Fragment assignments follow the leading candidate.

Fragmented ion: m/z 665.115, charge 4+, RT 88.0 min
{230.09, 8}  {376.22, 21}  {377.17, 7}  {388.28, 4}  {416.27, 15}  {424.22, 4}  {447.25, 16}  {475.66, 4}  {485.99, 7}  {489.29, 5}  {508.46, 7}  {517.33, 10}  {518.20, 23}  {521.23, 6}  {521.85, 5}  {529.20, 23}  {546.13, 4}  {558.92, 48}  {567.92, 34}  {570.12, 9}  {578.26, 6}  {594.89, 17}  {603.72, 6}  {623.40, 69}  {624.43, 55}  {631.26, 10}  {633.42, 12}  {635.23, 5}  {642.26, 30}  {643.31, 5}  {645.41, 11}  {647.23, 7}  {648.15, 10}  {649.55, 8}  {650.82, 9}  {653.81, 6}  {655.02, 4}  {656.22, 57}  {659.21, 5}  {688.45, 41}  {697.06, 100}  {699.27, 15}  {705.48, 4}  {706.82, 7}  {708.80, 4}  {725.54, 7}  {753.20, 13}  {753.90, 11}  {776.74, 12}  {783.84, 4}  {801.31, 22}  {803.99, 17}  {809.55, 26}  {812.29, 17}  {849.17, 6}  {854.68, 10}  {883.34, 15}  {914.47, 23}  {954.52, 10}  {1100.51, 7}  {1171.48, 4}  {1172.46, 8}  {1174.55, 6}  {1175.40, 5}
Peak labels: 376.22 y1; 377.17 y1 iso1; 485.99 y6^2+; 570.12 y13^3+; 594.89 y8^2+; 623.40 y9^2+; 633.42 b9^2+; 635.23 b3; 697.06 y10^2+; 753.20 y11^2+; 803.99 y12^2+; 854.68 y13^2+; 954.52 y15^2+
Leading candidate: [TMT6plex]-EYIDVTTTLFGFATEAHRK[TMT6plex] [0.99]
Modified residues: a TMT 6/10/11-plex tag on the N-terminus and a TMT 6/10/11-plex tag on K19
Theoretical neutral mass: 2656.4266 Da
Share of listed intensity explained: 30%
Protein match: Nesprin-1 (Syne1, Q6ZWR6)
Location: 712-730
Observed mass: 2656.431 Da
Residues whose order the peaks leave open: E1-I3, V5-T6, F12-A13, T14-R18

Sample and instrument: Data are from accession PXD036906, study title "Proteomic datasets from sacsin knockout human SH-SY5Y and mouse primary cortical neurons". The sample is from Mus musculus. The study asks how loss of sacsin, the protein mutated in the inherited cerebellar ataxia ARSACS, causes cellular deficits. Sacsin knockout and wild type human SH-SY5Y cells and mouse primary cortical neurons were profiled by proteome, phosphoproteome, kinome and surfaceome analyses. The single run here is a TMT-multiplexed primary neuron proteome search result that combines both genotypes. Protease used: trypsin. Precursors were fragmented using CID. Fragment masses are of low resolution, good to about 0.5 m/z.